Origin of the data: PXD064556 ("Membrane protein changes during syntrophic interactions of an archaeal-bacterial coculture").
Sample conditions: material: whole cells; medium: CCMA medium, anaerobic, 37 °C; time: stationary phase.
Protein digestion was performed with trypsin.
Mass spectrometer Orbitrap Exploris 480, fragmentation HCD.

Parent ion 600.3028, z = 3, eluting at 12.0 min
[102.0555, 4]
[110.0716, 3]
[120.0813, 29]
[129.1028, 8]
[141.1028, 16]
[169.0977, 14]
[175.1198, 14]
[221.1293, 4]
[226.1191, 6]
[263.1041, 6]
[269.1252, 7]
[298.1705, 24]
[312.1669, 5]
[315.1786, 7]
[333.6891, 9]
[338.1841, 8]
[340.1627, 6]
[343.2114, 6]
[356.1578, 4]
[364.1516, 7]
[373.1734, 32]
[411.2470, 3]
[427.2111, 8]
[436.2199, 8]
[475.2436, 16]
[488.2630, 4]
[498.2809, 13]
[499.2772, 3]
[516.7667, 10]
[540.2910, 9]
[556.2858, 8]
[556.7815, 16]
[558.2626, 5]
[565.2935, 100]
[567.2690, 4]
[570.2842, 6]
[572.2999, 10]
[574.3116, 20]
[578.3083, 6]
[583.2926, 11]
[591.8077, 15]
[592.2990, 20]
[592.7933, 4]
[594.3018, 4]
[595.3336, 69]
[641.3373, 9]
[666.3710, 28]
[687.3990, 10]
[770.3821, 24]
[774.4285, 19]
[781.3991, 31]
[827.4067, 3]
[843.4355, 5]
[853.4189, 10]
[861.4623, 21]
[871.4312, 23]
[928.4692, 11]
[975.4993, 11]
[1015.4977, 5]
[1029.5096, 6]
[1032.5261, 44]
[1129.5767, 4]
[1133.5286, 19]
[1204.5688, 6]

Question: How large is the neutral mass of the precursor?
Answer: 1797.887 Da; that is (m/z − 1.00728) times 3.

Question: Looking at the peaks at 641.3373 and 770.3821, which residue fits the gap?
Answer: Measured gap 129.0448 versus residue mass 129.0426: a match to glutamate (E).

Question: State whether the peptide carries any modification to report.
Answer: No.

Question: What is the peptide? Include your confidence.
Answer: ASRPQTETFDAPSHVR
ID confidence: 99%

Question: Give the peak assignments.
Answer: 102.0555 is immonium E, 110.0716 is immonium H, 120.0813 is immonium F, 175.1198 is y1, 263.1041 is int FD, 298.1705 is y5^2, 312.1669 is b6-H2O^2, 315.1786 is b3, 333.6891 is y6^2, 364.1516 is int TFD, 411.2470 is y3, 427.2111 is b8-H2O^2, 436.2199 is b8^2, 498.2809 is y4, 540.2910 is b5, 558.2626 is b10-H2O^2, 567.2690 is b10^2, 578.3083 is y5-NH3, 594.3018 is parent-H2O^3, 595.3336 is y5, 641.3373 is b6, 666.3710 is y6, 770.3821 is b7, 781.3991 is y7, 843.4355 is a8, 853.4189 is b8-H2O, 871.4312 is b8, 928.4692 is y8, 1029.5096 is y9, 1133.5286 is b10, 1204.5688 is b11
Apparently also in the isolation window: APGNSSIVHYR, 2+, precursor 600.81. Ions: 169.0977 is b2, 226.1191 is b3, 338.1841 is y2, 340.1627 is b4, 475.2436 is y3, 574.3116 is y4, 687.3990 is y5, 774.4285 is y6, 861.4623 is y7, 975.4993 is y8, 1032.5261 is y9, 1129.5767 is y10